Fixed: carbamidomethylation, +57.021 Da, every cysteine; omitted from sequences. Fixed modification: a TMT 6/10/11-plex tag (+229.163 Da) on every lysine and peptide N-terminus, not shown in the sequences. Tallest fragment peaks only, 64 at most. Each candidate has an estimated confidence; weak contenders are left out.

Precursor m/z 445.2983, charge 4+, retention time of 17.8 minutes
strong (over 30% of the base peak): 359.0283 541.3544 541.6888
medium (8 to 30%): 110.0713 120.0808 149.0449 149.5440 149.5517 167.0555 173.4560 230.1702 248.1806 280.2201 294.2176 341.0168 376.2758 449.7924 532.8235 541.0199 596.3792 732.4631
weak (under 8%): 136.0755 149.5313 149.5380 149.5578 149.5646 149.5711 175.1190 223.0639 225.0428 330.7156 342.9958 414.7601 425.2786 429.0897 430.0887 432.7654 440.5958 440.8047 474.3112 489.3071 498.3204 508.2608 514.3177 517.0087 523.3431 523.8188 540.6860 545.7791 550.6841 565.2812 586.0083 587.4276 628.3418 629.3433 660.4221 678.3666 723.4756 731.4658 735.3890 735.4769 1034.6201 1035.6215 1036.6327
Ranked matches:
1. KPVDKFK (prob. 0.90)
PTMs: only the fixed ones
Monoisotopic mass: 1777.1637 Da
Cleavages seen: 5 of 6
Protein: Lactotransferrin (LTF, P02788)
Location: 256-262
Species: Homo sapiens
Residues whose order the peaks leave open: P2-V3
Ions assigned: 376.2758 -> y(1) | 523.3431 -> y(2) | 440.8047 -> y(3)++ | 498.3204 -> y(4)++ | 596.3792 -> y(6)++ | 587.4276 -> b(1) | 294.2176 -> b(1)++ | 449.7924 -> b(4)++ | 120.0808 -> imm(F) | 230.1702 -> cleaved tag

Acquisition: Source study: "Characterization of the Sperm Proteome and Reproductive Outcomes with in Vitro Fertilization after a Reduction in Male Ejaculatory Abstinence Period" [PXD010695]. organism=Homo sapiens. Sample details: material: sperm from semen; clinical group: normal. Digestion: trypsin. Fragment spectra were generated by HCD and measured on Orbitrap Fusion.